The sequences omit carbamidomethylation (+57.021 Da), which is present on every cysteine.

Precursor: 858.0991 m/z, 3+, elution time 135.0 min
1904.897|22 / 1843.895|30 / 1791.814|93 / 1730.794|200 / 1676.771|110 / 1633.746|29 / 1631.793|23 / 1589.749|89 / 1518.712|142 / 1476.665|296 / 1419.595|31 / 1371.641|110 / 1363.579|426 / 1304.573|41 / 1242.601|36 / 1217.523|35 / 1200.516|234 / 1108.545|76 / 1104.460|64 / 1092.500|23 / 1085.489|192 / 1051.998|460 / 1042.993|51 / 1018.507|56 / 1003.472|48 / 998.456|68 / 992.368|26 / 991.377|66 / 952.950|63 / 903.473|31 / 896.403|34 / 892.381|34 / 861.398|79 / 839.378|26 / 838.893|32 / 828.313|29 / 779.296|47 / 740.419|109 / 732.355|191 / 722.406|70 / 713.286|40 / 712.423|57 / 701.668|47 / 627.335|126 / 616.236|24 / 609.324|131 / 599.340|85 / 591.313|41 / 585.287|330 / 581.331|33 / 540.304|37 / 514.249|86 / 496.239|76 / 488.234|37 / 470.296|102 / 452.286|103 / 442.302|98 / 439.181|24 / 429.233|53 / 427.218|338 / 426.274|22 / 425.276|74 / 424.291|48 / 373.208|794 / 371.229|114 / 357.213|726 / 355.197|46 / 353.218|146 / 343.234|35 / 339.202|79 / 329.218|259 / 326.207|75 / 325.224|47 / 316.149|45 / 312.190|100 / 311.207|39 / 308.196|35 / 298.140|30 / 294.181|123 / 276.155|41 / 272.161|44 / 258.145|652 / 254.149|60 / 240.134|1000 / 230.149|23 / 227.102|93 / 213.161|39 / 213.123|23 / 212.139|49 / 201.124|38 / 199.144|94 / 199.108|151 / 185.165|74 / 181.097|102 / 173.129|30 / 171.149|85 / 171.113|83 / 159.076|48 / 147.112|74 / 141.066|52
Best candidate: GTVVIPTLDSLLYDSHEFPDPEK, probability 0.99
Chemical formula: C117H178N26O39; Monoisotopic mass: 2571.2745 Da; Error: +0.4 ppm; Matched intensity: 77%; Backbone bonds with an ion: 21 of 22; Protein match: Cytochrome P450 2E1 (Cyp2e1, P05182); Residues: 386-408; Organism: Rattus norvegicus; Order not shown by the fragments: G1-T2
Explained peaks: 147.112 y1 | 276.155 y2 | 373.208 y3 | 488.234 y4 | 585.287 y5 | 732.355 y6 | 861.398 y7 | 998.456 y8 | 1085.489 y9 | 1200.516 y10 | 1363.579 y11 | 1476.665 y12 | 1589.749 y13 | 1676.771 y14 | 838.893 y14^2 | 1791.814 y15 | 896.403 y15^2 | 1904.897 y16 | 952.950 y16^2 | 1003.472 y17^2 | 1051.998 y18^2 | 1108.545 y19^2 | 159.076 b2 | 258.145 b3 | 357.213 b4 | 470.296 b5 | 355.197 y3-H2O | 1042.993 y18-H2O^2 | 141.066 b2-H2O | 240.134 b3-H2O | 339.202 b4-H2O | 452.286 b5-H2O | 230.149 a3 | 329.218 a4 | 442.302 a5 | 171.113 internal-PT-CO | 171.149 internal-VV-CO | 173.129 internal-TV-CO | 181.097 internal-PT-H2O | 185.165 internal-VI-CO | 199.108 internal-PT | 199.144 internal-VV | 201.124 internal-TV | 213.161 internal-VI | 227.102 internal-PE | 294.181 internal-IPT-H2O | 298.140 internal-LDS-H2O | 312.190 internal-IPT | 316.149 internal-LDS | 425.276 internal-IPTL | 427.218 internal-PTLD | 429.233 internal-LDSL | 439.181 internal-PDPE | 514.249 internal-PTLDS | 627.335 internal-PTLDSL

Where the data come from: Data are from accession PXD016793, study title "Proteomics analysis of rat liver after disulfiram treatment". Sample source (organism): Rattus norvegicus. Conditions of this sample: strain: Sprague-Dawley; material: liver; treatment: none (standard diet alone); dose: 0 mg/kg body weight; medium: standard diet; time: 12 weeks. Proteolysis was carried out with trypsin. Which instrument and fragmentation? Q Exactive and HCD.